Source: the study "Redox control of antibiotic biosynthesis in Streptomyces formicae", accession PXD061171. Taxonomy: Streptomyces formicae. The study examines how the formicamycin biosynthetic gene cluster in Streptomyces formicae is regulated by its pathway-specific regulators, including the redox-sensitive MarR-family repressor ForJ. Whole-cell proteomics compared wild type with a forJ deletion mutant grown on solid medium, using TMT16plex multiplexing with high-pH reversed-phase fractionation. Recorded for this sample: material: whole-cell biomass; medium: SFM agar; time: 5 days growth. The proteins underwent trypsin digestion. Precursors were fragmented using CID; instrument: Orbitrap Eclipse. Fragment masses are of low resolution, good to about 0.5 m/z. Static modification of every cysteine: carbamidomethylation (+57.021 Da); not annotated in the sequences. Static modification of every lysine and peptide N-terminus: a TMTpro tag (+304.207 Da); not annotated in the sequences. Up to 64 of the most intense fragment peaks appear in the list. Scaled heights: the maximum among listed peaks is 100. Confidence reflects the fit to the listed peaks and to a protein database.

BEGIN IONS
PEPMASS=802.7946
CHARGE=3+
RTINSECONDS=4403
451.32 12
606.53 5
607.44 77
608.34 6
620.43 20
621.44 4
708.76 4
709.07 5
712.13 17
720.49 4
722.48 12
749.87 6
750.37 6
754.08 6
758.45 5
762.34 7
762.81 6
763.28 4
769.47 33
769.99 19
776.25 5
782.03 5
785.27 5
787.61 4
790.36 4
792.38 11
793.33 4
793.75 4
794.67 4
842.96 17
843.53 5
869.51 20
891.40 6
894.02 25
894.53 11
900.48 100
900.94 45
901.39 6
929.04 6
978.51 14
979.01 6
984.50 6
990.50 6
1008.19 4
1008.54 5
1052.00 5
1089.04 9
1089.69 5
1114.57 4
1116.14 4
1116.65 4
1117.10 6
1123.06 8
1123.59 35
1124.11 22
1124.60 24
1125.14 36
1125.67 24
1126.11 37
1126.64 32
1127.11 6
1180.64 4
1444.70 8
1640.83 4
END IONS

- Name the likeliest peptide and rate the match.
  SLDGDVVKDFDGVK
ID confidence: 0.99

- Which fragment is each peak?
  {"451.32": "y1", "607.44": "y3", "608.34": "y3 13C", "620.43": "b3", "621.44": "b3 13C", "709.07": "y7 2+", "712.13": "b8 2+", "722.48": "y4", "758.45": "y8 2+", "769.47": "b9 2+", "792.38": "b5", "793.33": "b5 13C", "842.96": "b10 2+", "869.51": "y5", "894.02": "y11 2+", "900.48": "b11 2+", "929.04": "b12 2+", "978.51": "b13 2+", "984.50": "y6", "990.50": "b7", "1008.19": "y13 2+"}